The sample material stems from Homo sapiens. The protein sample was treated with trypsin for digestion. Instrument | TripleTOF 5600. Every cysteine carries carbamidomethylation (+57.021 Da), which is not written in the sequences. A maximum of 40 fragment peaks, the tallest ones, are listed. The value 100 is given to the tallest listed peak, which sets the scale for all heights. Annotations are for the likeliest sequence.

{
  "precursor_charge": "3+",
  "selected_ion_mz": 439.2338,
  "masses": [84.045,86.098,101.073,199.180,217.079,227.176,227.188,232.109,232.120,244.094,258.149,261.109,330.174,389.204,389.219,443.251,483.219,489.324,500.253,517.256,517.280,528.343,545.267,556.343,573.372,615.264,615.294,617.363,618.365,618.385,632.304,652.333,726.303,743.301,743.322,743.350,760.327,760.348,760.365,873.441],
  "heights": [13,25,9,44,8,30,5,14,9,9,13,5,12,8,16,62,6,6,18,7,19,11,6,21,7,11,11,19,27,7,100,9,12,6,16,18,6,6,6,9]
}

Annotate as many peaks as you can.
632.30 y5+, 443.25 b4+, 199.18 a2+, 227.18 b2+, 86.10 immonium L/I, 556.34 b5+, 517.28 y4+, 500.25 y4-NH3+, 389.22 y3+, 743.32 y6-NH3+, 84.05 immonium Q-NH3, 258.15 y2-NH3+, 615.26 y5-NH3+, 528.34 a5+, 244.09 internal QD, 101.07 immonium Q, 873.44 y7+, 760.37 y6+, 545.27 y9++

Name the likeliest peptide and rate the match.
LITDLQDQNQK (near certain, 99%)